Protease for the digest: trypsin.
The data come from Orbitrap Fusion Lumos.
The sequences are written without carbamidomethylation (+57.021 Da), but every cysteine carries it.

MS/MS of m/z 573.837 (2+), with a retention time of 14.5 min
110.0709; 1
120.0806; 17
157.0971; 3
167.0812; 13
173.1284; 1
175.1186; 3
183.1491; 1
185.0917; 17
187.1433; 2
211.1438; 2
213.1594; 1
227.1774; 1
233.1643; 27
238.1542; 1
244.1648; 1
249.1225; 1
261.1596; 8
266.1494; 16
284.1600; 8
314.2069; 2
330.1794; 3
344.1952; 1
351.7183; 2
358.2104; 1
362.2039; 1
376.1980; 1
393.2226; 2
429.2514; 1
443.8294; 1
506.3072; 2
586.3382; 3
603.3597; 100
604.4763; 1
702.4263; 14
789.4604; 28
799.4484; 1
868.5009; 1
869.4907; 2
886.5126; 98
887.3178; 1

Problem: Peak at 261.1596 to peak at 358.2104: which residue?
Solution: The difference is 97.0508, which corresponds to proline (P), residue mass 97.0528.

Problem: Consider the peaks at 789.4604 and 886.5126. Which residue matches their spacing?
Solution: Peak-to-peak difference 97.0522; matches proline (P), residue mass 97.0528.

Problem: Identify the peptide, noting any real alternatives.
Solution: LFPSVPLFAR (0.99)

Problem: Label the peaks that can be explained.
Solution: imm F 120.0806, internal PS-CO 157.0971, internal PS-H2O 167.0812, y1 175.1186, internal PL-CO 183.1491, internal PS 185.0917, internal PL 211.1438, a2 233.1643, b2 261.1596, internal PSV-H2O 266.1494, internal PSV 284.1600, y6++ 351.7183, b3 358.2104, y3-NH3 376.1980, y3 393.2226, internal PLFA 429.2514, y4 506.3072, y5-NH3 586.3382, y5 603.3597, y6 702.4263, y7 789.4604, y8-H2O 868.5009, y8-NH3 869.4907, y8 886.5126

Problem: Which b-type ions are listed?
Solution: b2 and b3.